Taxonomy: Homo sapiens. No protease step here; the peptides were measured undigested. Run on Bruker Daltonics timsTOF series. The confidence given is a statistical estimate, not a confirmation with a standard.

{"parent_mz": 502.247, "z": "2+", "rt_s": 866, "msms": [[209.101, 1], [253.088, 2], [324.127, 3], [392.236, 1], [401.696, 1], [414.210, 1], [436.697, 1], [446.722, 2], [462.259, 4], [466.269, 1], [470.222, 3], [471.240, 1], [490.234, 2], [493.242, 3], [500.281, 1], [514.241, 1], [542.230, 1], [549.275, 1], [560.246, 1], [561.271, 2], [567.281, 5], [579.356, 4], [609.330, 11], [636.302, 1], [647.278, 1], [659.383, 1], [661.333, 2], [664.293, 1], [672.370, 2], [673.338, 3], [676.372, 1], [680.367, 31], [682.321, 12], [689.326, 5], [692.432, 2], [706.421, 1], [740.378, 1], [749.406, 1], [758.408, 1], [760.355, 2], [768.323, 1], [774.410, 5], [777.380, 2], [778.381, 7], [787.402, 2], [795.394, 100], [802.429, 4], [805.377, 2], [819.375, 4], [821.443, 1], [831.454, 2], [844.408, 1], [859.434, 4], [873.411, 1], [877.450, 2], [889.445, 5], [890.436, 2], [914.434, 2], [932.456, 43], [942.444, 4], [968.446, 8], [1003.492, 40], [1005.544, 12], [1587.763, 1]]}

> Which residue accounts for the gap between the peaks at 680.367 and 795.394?
It works out to 115.027, which fits aspartate (D) (residue mass 115.027).

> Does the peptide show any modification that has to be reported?
Modifications to report: none.

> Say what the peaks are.
y4 462.259
y5 +F 609.330
y6 +A 680.367
y7 +D 795.394
y8 +H 932.456
b2 +AH 209.101
b3 +D 324.127
b5 +AF 542.230
b8 2+ +RSS 436.697
y7-H2O 777.380
y8-H2O 914.434
a5 514.241
precursor-H2O 2+ 493.242
precursor 1003.492
internal-HD 253.088
internal-DAFR 490.234

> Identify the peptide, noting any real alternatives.
* AHDAFRSSL (confidence 99%)

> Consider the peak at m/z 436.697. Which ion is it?
The peak at m/z 436.697 belongs to b8 2+, i.e. the first 8 residues (AHDAFRSS), charge 2+.

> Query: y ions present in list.
y4, y5, y6, y7 and y8.

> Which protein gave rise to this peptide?
Spectrin alpha chain, non-erythrocytic 1 (SPTAN1, Q13813), residues 2132 to 2140.

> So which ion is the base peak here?
m/z 795.394 is identified as y7, representing the last 7 residues (DAFRSSL), charge 1+.